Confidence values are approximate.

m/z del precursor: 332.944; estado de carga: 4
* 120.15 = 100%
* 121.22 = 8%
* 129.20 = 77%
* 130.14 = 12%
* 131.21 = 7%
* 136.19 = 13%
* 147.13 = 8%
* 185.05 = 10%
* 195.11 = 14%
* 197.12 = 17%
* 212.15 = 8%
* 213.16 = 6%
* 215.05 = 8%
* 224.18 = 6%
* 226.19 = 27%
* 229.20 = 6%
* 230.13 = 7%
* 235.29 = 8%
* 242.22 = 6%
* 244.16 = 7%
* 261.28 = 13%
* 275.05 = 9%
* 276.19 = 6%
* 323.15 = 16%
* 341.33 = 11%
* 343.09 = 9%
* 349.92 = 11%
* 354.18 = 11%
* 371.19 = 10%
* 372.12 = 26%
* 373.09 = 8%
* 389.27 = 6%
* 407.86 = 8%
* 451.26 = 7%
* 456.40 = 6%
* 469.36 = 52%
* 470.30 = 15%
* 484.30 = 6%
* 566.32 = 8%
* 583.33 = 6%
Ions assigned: 147.13 [y1 +K] | 275.05 [y2 +K] | 372.12 [y3 +P] | 469.36 [y4 +P] | 235.29 [y4++] | 583.33 [y5 +N] | 349.92 [y6++ +D] | 389.27 [b3 +FKL] | 129.20 [y1-H2O] | 354.18 [y3-H2O] | 451.26 [y4-H2O] | 371.19 [b3-H2O] | 195.11 [b3++ or y5+++] | 120.15 [immonium F] | 373.09 [y3 iso1] | 470.30 [y4 iso1]
Rank 1: FKLELDNPPKK, almost certain, 99%
PTMs: none; Share of listed intensity explained: 61%; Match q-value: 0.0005; Protein: Transcription termination factor Rho (rho, A0A2N9AUW6); Position in protein: 214-224; Species: Methylorubrum extorquens; Stretches of unproven order: F1-L3, E4-L5

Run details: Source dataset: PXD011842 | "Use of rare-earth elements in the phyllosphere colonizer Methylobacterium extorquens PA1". Sample organism: Methylorubrum extorquens PA1. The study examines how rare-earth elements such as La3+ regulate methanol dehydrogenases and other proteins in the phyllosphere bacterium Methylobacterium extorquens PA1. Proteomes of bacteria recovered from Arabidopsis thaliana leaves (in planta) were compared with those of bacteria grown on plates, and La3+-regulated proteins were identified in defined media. The protein sample was treated with trypsin for digestion. The instrument in this experiment was Orbitrap Fusion; ions were fragmented by HCD. Fragment m/z values are accurate only to about 0.5.